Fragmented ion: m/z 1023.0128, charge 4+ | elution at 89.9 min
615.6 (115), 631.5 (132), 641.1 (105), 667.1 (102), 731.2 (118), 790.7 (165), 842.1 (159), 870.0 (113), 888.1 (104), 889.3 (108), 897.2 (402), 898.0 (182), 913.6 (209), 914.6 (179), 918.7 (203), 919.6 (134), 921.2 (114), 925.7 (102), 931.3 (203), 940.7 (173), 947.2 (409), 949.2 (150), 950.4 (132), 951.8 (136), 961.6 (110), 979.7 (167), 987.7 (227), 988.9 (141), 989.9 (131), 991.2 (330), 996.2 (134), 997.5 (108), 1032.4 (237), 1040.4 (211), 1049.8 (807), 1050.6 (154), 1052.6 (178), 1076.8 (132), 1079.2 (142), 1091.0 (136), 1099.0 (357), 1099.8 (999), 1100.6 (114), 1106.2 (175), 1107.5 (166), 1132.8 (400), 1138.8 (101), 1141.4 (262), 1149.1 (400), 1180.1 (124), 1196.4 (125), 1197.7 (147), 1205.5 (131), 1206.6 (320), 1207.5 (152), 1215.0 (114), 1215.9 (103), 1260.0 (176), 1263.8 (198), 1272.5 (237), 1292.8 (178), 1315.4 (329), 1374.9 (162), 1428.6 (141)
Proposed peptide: TIVMGVNHTEYQASM(+15.99)DVVSNASC(+57.02)TTNC(+57.02)LAPLVHVLLK (prob. 0.45); TIVM(+15.99)GVNHTEYQASMDVVSNASC(+57.02)TTNC(+57.02)LAPLVHVLLK (prob. 0.45)
From protein: Glyceraldehyde-3-phosphate dehydrogenase (gapC, Q43311) | Residues: 144-180
Fragment assignments for the leading candidate: 918.7: y8, 913.6: y16²⁺, 1049.8: y19²⁺, 1099.0: y20²⁺, 1149.1: y21²⁺, 947.2: b17²⁺, 1132.8: b21²⁺, 1315.4: b36³⁺, 949.2: y17²⁺ or y26³⁺, 1206.6: y22²⁺ or b33³⁺, 919.6: y8 isotope

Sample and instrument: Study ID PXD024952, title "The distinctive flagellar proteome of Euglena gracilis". The sample derives from Euglena gracilis. The sample: strain: Z1; medium: Hutner's medium; material: flagellar fraction. The peptides result from digestion with trypsin. Instrument used: LTQ Orbitrap Velos. Fragmentation used: CID. Fragment tolerance: 0.5 m/z.